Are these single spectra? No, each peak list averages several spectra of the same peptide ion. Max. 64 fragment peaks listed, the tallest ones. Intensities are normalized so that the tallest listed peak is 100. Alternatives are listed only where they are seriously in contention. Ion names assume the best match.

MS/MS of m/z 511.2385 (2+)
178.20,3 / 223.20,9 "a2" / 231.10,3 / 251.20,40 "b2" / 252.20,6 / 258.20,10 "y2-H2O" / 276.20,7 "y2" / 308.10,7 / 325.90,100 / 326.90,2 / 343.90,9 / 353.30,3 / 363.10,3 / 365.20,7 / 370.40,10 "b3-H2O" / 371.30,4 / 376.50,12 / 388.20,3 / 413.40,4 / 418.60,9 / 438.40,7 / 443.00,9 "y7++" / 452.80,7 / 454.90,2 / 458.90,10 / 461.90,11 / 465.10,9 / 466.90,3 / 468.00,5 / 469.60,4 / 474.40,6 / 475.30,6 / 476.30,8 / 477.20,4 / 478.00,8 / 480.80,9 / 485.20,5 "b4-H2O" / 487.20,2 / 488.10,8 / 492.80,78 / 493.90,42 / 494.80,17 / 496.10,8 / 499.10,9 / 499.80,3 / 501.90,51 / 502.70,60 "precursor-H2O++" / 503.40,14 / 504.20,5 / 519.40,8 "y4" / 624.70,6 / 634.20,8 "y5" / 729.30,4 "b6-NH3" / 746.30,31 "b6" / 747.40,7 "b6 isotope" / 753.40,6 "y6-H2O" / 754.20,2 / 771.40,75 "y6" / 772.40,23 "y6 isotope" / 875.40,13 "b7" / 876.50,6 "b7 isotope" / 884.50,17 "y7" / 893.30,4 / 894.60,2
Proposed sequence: HLHDNEEK
Posterior probability: 99%
PTMs: none; Calculated monoisotopic mass: 1020.4625 Da; Share of listed intensity explained: 40%; Taxon: Schizosaccharomyces pombe; Order not fixed by the main ion series: N5-E6

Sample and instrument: In terms of species, the sample is from Schizosaccharomyces pombe. Peptides were fragmented with CID. Fragment tolerance: 0.5 m/z.